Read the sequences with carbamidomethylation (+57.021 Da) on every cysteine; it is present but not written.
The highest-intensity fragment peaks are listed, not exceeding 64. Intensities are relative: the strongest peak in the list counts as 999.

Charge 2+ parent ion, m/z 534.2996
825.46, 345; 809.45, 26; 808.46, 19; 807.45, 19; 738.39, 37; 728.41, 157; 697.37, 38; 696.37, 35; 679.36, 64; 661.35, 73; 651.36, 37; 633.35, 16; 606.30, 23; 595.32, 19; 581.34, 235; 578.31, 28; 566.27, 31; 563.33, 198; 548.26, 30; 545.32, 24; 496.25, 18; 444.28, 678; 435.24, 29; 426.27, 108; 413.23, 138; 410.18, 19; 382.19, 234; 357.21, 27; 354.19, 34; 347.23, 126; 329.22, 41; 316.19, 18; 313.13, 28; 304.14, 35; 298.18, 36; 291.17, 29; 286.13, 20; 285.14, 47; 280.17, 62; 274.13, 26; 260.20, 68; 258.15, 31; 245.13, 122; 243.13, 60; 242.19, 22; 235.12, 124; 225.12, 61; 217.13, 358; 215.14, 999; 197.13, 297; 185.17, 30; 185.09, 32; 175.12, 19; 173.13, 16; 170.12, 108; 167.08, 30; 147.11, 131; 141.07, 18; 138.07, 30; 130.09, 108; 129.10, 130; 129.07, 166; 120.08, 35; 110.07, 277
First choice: EIPFHPSIK
Conf.: high
Alternatives: none
PTMs: none
Chemical formula: C51H78N12O13
Calculated monoisotopic mass: 1066.5811 Da
Mass error: +3.3 ppm
Bonds covered: 7 of 8
Protein: Dual specificity tyrosine-phosphorylation-regulated kinase 4 (DYRK4, Q9NR20)
Position in protein: 10-18
Residues whose order the peaks leave open: E1-I2
Peak assignments: 110.07 -> imm H | 120.08 -> imm F | 129.10 -> y1-H2O | 130.09 -> y1-NH3 | 147.11 -> y1 | 167.08 -> internal PS-H2O | 185.09 -> internal PS | 215.14 -> a2 | 217.13 -> internal PF-CO | 225.12 -> b2-H2O | 235.12 -> internal HP | 242.19 -> y2-H2O | 243.13 -> b2 | 245.13 -> internal PF | 260.20 -> y2 | 280.17 -> internal PSI-H2O | 285.14 -> internal FH | 291.17 -> y5++ | 298.18 -> internal PSI | 329.22 -> y3-H2O | 347.23 -> y3 | 382.19 -> internal PFH | 413.23 -> y7++ | 426.27 -> y4-H2O | 435.24 -> internal HPSI | 444.28 -> y4 | 563.33 -> y5-H2O | 566.27 -> internal PFHPS | 581.34 -> y5 | 606.30 -> b5-H2O | 679.36 -> internal PFHPSI | 728.41 -> y6 | 807.45 -> y7-H2O | 808.46 -> y7-H2O 13C | 825.46 -> y7

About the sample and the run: Sample from Homo sapiens. Fragmentation | HCD.